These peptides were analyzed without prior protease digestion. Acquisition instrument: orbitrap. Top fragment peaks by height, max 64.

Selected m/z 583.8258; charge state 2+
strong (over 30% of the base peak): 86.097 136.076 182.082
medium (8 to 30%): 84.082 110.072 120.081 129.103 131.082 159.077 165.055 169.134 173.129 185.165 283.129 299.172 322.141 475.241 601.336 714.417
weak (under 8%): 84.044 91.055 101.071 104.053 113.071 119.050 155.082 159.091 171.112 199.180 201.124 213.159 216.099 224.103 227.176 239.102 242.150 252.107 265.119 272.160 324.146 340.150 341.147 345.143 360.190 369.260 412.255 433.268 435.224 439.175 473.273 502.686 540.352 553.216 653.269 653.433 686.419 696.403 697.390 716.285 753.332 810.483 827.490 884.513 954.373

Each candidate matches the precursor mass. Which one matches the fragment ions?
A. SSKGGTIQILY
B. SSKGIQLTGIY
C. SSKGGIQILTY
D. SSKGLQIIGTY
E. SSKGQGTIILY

Choice D, SSKGLQIIGTY. b and y ions matched: 2 for A, 5 for B, 4 for C, 9 for D and 2 for E.

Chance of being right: 99%
Ion assignments: 84.044: immonium Q-NH3, 84.082: immonium K-NH3, 86.097: immonium L/I, 101.071: immonium Q, 131.082: int(GT-CO), 136.076: immonium Y, 159.077: int(GT), 171.112: int(GL), 182.082: y1, 199.180: int(II-CO), 227.176: int(II), 242.150: int(LQ), 265.119: y2-H2O, 272.160: int(IGT), 283.129: y2, 299.172: int(GLQ), 322.141: y3-H2O, 340.150: y3, 360.190: b4, 412.255: int(GLQI), 435.224: y4-H2O, 473.273: b5, 601.336: b6, 686.419: a7, 696.403: b7-H2O, 697.390: b7-NH3, 714.417: b7, 810.483: b8-NH3, 827.490: b8, 884.513: b9